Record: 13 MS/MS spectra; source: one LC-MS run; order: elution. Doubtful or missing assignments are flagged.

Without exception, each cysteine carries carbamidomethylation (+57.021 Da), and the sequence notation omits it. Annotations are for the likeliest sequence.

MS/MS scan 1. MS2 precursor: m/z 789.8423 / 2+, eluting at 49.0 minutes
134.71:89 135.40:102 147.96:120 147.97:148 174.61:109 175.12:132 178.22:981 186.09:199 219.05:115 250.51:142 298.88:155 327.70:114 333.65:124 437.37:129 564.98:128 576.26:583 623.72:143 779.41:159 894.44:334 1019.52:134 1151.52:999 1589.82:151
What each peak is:
175.12 y1
779.41 y5
894.44 y6
1151.52 y8
576.26 y8^2+
186.09 internal-GQ
Ranking:
* [-17.0265]-QMGQPCDAYQK[+114.0429]R (90%)
Modified residues: cyclisation to pyroglutamate on the N-terminus and a diglycine remnant of ubiquitin on K11
Source protein: Desmoplakin (DSP, P15924)
Protein positions: 130-141

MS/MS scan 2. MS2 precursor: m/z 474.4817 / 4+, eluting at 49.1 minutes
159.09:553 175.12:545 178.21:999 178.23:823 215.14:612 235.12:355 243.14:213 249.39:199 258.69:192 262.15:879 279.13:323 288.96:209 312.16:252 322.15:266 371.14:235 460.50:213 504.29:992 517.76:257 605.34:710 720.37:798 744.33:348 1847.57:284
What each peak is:
175.12 y1
262.15 y2
504.29 y3
605.34 y4
720.37 y5
243.14 b2
312.16 b3-H2O
215.14 a2
235.12 internal-PH
322.15 internal-SPH
159.09 imm W
Ranking:
* IESPHPVDWNDTK[+114.0429]SR (90%)
Modified residues: a diglycine remnant of ubiquitin on K13
Source protein: ATP-dependent DNA/RNA helicase DHX36 (DHX36, Q9H2U1)
Protein positions: 961-975

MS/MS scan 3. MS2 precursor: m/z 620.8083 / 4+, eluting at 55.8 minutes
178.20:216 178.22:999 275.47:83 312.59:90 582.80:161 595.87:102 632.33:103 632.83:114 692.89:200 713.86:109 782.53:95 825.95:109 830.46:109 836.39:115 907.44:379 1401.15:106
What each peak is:
582.80 y9^2+
632.33 y10^2+
713.86 y11^2+
836.39 b9
907.44 b10
632.83 y10^2+ M+1
Ranking:
* GQQHASVGAAFYVTGVTNQK[+114.0429]M[+15.9949]R (60%)
* anything else (40%)

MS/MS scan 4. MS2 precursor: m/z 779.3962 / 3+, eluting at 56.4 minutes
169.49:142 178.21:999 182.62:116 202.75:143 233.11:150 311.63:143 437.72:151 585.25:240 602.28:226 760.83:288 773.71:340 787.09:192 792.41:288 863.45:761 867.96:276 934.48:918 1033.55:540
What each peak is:
792.41 y8
863.45 y9
934.48 y10
1033.55 y11
867.96 y16^2+
602.28 b5
585.25 b5-NH3
Ranking:
* QKDTEPTNFK[+114.0429]VAAGTLDASTK (90%)
Modified residues: a diglycine remnant of ubiquitin on K10
Source protein: Condensin complex subunit 2 (NCAPH, Q15003)
Protein positions: 143-163

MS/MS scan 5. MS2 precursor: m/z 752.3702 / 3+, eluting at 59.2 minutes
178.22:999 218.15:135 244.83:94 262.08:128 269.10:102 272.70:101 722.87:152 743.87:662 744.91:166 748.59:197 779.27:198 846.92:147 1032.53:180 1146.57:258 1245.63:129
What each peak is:
218.15 y2
1032.53 y9
1146.57 y10
1245.63 y11
846.92 y15^2+
262.08 b2
Ranking:
* TCTTVAFTQVNSEDK[+114.0429]GALAK (90%)
Modified residues: a diglycine remnant of ubiquitin on K15
Source protein: Large ribosomal subunit protein eL8 (RPL7A, P62424)
Protein positions: 198-217

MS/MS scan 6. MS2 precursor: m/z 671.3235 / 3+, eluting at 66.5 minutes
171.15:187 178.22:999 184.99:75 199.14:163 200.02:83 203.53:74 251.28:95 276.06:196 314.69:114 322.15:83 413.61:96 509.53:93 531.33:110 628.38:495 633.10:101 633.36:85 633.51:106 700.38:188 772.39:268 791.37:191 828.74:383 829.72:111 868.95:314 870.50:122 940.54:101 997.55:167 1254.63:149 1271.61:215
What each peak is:
997.55 y7
1254.63 y10
868.95 y15^2+
276.06 b2
Ranking:
* DCPSGQLDAAGFQK[+114.0429]IYK (60%)
* DCPSGQLDAAGFQKIYK[+114.0429] (30%)
Localization is not certain.
Source protein: Neuronal calcium sensor 1 (NCS1, P62166)
Protein positions: 37-53

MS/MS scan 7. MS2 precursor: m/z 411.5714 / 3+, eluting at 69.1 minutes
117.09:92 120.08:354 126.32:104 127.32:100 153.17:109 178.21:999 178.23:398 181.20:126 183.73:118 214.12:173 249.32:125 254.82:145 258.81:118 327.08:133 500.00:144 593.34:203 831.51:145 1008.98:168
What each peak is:
593.34 y4
214.12 b2
120.08 imm F
Ranking:
* VNLAELFK[+114.0429]GK (45%)
* VNLAELFKGK[+114.0429] (15%)
* anything else (40%)
Localization is not certain.

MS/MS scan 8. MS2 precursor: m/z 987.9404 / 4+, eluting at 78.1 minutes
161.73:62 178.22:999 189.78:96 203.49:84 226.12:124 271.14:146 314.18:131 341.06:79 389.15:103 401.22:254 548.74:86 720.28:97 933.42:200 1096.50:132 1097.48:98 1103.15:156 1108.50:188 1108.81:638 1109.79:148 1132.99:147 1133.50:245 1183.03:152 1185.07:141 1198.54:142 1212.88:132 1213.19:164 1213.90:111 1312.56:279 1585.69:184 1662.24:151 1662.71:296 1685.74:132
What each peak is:
933.42 y7
1096.50 y8
548.74 y8^2+
1312.56 y10
1585.69 y12
1108.50 y27^3+
314.18 b2
401.22 b3
1132.99 b19^2+
1097.48 b27^3+
389.15 internal-CLD
1133.50 b19^2+ M+1
Ranking:
* AK[+114.0429]SPQPPVEEEDEHFDDTVVCLDTYNCDLHFK (90%)
Modified residues: a diglycine remnant of ubiquitin on K2
Source protein: Heterogeneous nuclear ribonucleoprotein U (HNRNPU, Q00839)
Protein positions: 269-300

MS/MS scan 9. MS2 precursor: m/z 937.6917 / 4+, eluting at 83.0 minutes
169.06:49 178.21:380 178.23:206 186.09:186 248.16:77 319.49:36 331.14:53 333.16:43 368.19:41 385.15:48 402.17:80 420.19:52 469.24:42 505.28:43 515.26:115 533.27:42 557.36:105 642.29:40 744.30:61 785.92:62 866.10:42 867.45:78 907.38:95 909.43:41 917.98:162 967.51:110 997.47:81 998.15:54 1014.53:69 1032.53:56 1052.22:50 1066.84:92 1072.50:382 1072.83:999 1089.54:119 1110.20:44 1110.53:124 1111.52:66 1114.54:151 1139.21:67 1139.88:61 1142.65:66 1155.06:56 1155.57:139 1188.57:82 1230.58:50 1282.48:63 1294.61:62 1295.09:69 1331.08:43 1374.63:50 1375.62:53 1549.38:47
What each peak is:
248.16 y2
557.36 y5
1014.53 y9
1142.65 y10
505.28 y13^3+
785.92 y14^2+
867.45 y15^2+
917.98 y16^2+
967.51 y17^2+
1089.54 y19^2+
1155.06 y20^2+
1072.50 y26^3+
1110.20 y27^3+
1139.21 y28^3+
186.09 b2
333.16 b3
420.19 b4
533.27 b5
169.06 b2-NH3
402.17 b4-H2O
515.26 b5-H2O
469.24 internal-PEK[+114.0429]
744.30 internal-PEK[+114.0429]CD
1072.83 y26^3+ M+1
1110.53 y27^3+ M+1
1155.57 y20^2+ M+1
Ranking:
* ANFSLPEK[+114.0429]CDYMDEVTYGELEKEEAQPIVTK (99%)
Modified residues: a diglycine remnant of ubiquitin on K8
Source protein: Heterogeneous nuclear ribonucleoprotein U-like protein 2 (HNRNPUL2, Q1KMD3)
Protein positions: 594-624

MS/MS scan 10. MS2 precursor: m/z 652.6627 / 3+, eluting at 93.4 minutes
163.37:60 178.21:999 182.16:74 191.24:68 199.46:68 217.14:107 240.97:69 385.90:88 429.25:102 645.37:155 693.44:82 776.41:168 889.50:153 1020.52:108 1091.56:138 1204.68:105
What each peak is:
645.37 y4
776.41 y5
889.50 y6
1020.52 y7
1091.56 y8
1204.68 y9
429.25 internal-PFLA
Ranking:
* ENTYPFLAMIMLK[+114.0429]DR (90%)
Modified residues: a diglycine remnant of ubiquitin on K13
Source protein: FAS-associated factor 2 (FAF2, Q96CS3)
Protein positions: 227-241

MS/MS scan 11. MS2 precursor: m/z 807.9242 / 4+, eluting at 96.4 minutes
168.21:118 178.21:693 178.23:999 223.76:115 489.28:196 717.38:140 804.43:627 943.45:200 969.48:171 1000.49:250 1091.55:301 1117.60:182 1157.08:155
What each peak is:
489.28 y5
717.38 y7
804.43 y8
969.48 b8
943.45 b15^2+
1091.55 b18-NH3^2+
Ranking:
* LLNKPENCCGLK[+114.0429]ESQILSLLSDIGSGIR (50%)
* LLNK[+114.0429]PENCCGLKESQILSLLSDIGSGIR (10%)
* anything else (40%)
Localization is not certain.

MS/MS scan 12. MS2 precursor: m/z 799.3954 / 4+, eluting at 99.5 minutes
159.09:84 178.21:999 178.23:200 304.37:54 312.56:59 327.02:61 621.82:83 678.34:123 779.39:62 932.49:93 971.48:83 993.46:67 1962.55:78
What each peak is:
932.49 y8
678.34 y13^2+
779.39 y15^2+
971.48 b7
159.09 imm W
Ranking:
* [-17.0265]-QVFK[+114.0429]ELEFLGWYTTGGPPDPSDIHVHK (60%)
* anything else (40%)

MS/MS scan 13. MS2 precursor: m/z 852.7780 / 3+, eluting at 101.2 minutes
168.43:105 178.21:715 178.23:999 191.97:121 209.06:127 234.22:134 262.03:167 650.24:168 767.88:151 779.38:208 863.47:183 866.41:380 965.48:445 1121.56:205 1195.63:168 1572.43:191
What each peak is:
779.38 y6
866.41 y7
965.48 y8
1121.56 y10
863.47 b7
Ranking:
* GFFK[+114.0429]VLGQLTETGVVSPEQFMK (60%)
* anything else (40%)

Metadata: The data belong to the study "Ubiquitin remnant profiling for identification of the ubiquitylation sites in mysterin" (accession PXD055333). The sample was prepared from Homo sapiens. Sample conditions: strain: HEK293T; material: cells; extract: K-ε-GG ubiquitin remnant peptide enrichment. Digest: trypsin. Instrument: Orbitrap Fusion Lumos, HCD.